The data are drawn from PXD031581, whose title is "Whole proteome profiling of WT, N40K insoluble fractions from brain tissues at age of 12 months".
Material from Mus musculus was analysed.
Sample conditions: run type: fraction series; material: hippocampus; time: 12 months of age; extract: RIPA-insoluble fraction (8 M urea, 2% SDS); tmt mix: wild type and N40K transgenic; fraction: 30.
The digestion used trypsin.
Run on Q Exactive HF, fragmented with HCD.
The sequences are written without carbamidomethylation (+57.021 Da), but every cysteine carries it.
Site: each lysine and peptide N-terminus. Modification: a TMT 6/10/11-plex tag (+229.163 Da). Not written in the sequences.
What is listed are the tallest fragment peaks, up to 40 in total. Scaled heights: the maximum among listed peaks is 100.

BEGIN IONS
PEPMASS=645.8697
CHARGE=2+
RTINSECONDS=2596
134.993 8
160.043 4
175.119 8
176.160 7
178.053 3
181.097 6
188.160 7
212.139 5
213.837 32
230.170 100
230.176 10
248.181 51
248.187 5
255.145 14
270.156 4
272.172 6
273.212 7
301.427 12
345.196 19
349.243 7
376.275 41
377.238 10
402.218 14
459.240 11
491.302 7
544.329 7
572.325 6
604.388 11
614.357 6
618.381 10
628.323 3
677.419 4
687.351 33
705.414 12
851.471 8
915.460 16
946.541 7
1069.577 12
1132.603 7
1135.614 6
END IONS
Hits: {"DGGLDLDK": 0.99}
Mods: only the fixed ones
Chemical formula: C50[13C]8H97N11[15N]2O19
Error: +1.2 ppm
Intensity explained: 50%
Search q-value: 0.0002
Measured neutral mass: 1289.725 Da
Interpreted peaks: 230.17 tag ion; 345.20 b1; 376.28 y1; 402.22 b2; 459.24 b3; 491.30 y2; 544.33 a4; 572.33 b4; 604.39 y3; 687.35 b5; 915.46 b7; 946.54 y7